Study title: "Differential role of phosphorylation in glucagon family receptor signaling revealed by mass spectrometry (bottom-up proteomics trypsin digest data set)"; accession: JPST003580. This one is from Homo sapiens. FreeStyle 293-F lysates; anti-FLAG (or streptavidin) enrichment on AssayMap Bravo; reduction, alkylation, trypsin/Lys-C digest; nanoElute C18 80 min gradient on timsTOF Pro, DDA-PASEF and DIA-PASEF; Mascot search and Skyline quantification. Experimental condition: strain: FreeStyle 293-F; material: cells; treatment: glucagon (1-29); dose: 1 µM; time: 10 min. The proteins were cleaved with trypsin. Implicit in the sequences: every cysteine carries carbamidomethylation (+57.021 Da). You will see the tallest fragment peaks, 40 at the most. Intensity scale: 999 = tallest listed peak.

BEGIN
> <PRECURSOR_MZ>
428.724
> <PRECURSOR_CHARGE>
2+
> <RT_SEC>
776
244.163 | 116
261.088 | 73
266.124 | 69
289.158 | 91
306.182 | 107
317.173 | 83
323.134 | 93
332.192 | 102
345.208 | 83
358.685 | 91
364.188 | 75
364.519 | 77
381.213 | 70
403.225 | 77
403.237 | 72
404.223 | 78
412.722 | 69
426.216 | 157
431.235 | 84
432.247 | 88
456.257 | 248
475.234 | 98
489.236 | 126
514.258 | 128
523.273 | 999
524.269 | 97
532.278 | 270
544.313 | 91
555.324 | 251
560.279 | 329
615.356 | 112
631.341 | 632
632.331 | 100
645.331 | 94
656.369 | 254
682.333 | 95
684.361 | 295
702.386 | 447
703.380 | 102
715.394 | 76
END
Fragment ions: none made
First choice: unidentified